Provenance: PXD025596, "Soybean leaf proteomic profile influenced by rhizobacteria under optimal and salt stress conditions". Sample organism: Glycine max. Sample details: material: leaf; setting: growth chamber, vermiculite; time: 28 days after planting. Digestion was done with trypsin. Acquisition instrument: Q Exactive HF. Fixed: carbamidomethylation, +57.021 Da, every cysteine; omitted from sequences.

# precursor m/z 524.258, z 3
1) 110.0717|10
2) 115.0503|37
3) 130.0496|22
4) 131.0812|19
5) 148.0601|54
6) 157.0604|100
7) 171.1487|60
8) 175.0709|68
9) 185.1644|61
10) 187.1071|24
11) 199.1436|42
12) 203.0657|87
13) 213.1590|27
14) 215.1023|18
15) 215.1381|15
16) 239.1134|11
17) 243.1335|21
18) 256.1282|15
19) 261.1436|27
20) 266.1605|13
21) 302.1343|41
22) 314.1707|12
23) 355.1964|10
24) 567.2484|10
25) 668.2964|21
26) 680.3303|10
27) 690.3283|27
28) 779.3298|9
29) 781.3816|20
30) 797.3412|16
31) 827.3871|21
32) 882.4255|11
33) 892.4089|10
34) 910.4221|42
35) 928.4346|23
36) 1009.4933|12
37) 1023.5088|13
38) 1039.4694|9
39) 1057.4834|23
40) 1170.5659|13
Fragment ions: 110.0717 immonium H, 130.0496 y1-H2O, 148.0601 y1, 171.1487 internal VV-CO, 175.0709 a2, 185.1644 internal VI-CO, 187.1071 internal DV-CO, 199.1436 internal VV, 203.0657 b2, 213.1590 internal VI, 215.1023 internal DV, 239.1134 internal TH, 243.1335 y2-H2O, 261.1436 y2, 266.1605 internal HK, 302.1343 b3, 314.1707 internal DVV, 690.3283 y6, 827.3871 y7, 910.4221 y8-H2O, 928.4346 y8, 1039.4694 y9-H2O, 1057.4834 y9, 1170.5659 y10
Possible sequences:
1) SDVVIETHKDGEIE: 0.99
Monoisotopic mass: 1569.7522 Da
Cleavages seen: 9 of 13
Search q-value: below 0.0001
From protein: Ferredoxin (LOC100305932, C6SX81)
Location: 131-144
Organism: Glycine max
Measured neutral mass: 1569.752 Da